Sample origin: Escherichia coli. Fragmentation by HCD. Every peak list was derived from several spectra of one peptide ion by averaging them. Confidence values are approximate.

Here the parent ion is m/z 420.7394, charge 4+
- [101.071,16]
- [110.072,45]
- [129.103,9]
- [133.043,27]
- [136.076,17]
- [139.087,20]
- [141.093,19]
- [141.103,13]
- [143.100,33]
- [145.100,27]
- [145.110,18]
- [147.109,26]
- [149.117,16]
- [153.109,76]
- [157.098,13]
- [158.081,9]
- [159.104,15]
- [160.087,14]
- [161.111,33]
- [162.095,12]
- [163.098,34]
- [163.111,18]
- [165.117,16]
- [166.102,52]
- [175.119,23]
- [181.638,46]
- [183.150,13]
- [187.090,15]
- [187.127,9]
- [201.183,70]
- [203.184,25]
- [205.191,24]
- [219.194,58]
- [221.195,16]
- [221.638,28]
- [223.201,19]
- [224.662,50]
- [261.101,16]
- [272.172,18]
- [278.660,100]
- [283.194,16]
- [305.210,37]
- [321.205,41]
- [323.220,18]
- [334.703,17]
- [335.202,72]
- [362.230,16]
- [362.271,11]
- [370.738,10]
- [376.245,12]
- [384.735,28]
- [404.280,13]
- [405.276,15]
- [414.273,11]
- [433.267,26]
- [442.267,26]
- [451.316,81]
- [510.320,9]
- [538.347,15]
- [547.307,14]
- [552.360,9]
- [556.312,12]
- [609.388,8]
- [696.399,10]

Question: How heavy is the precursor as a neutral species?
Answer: A neutral mass of 1678.928 Da follows from (m/z − 1.00728) × 4.

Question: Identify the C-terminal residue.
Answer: Lysine, i.e. K.

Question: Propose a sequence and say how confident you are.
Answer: [+304.2054]-HNIVVC[+57.0215]DSK[+304.2054], probability 99%

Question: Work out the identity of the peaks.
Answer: 110.072 immonium H, 133.043 immonium C(cam), 221.638 b1++, 278.660 b2++, 305.210 cleaved tag, 335.202 b3++, 384.735 b4++, 414.273 a1, 442.267 b1, 451.316 y1, 538.347 y2, 556.312 b2

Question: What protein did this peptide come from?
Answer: NADP-dependent malic enzyme (maeB, P76558), residues 214 to 222.

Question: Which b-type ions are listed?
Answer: b1, b2, b3 and b4.

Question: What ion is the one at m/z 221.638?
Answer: m/z 221.638 is assigned as b1++, that is, the first residue (H), charge 2+.

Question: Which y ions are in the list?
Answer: y1 and y2.